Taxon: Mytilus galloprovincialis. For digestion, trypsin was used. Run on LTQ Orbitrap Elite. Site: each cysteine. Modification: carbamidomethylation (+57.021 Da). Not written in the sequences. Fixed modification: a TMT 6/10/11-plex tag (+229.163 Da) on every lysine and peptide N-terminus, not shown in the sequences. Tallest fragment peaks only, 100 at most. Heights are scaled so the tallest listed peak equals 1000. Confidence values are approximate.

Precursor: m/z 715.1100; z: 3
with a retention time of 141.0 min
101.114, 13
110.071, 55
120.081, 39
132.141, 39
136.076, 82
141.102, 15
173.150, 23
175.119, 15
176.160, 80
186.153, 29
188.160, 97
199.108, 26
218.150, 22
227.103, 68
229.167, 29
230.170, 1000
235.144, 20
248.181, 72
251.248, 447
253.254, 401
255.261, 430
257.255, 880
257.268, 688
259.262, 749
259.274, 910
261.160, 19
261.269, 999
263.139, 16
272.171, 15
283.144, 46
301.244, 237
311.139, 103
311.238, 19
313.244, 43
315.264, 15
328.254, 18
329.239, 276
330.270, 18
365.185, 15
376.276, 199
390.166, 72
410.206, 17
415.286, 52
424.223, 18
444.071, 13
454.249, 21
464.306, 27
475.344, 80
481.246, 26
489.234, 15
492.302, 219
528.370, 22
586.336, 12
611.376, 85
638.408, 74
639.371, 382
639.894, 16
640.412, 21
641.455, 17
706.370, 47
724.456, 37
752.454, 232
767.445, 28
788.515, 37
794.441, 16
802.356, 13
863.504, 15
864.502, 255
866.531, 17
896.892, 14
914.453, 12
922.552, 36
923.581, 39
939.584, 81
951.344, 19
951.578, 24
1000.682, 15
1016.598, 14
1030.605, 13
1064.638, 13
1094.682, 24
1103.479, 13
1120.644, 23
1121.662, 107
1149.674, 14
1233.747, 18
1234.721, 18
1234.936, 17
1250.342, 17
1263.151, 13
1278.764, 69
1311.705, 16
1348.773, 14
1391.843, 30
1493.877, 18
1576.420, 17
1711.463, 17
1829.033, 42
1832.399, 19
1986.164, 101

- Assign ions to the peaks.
  m/z 230.170: tag ion
m/z 639.371: b3
m/z 329.239: b1
m/z 864.502: y5
m/z 301.244: a1
m/z 752.454: b4
m/z 492.302: b2
m/z 376.276: y1
m/z 136.076: immonium Y
m/z 475.344: y2
m/z 638.408: y3
m/z 390.166: PEY internal
m/z 120.081: immonium F
m/z 724.456: a4
m/z 922.552: b6
m/z 767.445: y4
m/z 464.306: a2
m/z 528.370: IGK internal
m/z 640.412: b7^2
m/z 424.223: YFI internal
m/z 641.455: IIGK internal
m/z 639.894: y7^2
m/z 489.234: PEYV internal

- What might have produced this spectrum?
  VYFIIGKPEYVK, probability 99%

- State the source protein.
  Uncharacterized protein (MGAL_10B045566, A0A8B6FZ61), residues 287 to 298.

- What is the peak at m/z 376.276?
  Ion: y1. m/z: 376.276. Corresponds to the last residue (K), charge 1+.

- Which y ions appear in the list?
  y1, y2, y3, y4, y5 and y7.

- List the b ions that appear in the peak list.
  b1, b2, b3, b4, b6 and b7.